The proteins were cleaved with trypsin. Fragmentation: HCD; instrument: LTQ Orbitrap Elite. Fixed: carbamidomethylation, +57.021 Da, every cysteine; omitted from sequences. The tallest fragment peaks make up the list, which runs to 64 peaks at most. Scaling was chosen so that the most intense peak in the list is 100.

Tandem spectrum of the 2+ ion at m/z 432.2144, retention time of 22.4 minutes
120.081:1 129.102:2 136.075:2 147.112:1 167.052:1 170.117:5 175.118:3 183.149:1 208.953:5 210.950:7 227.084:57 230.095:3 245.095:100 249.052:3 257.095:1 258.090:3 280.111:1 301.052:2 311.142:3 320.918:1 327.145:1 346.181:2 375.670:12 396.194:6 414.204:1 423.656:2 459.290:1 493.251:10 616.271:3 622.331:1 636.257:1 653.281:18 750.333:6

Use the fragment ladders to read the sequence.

The precursor sits at m/z 432.2144 with charge 2+, so the neutral mass is 862.414 Da.

y ions: C-terminus first, starting mass water plus a proton (19.018):
y1 175.118: +156.100 = R
y3 346.181: +171.063 = a gap that may be G + N (this step gives no order)
y4 493.251: +147.070 = F
y5 653.281: +160.030 = C(+57.02)
y6 750.333: +97.052 = P
Going from the last y ion to the whole peptide (MH+): 113.09 = L/I

The steps fix LPCF{171.063}R, where a mass stands for residues that they leave open. Each L may be isoleucine.

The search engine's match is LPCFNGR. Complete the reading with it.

171.063 Da is NG, whose residues add up to 171.064.
Calculated mass 862.412 Da; observed 862.414 Da.

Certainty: near certain
Annotated peaks:
175.118,y(1) +R
346.181,y(3) +NG
493.251,y(4) +F
653.281,y(5) +C
327.145,y(5)++
750.333,y(6) +P
375.670,y(6)++
636.257,y(5)-NH3
183.149,a(2)
120.081,immonium F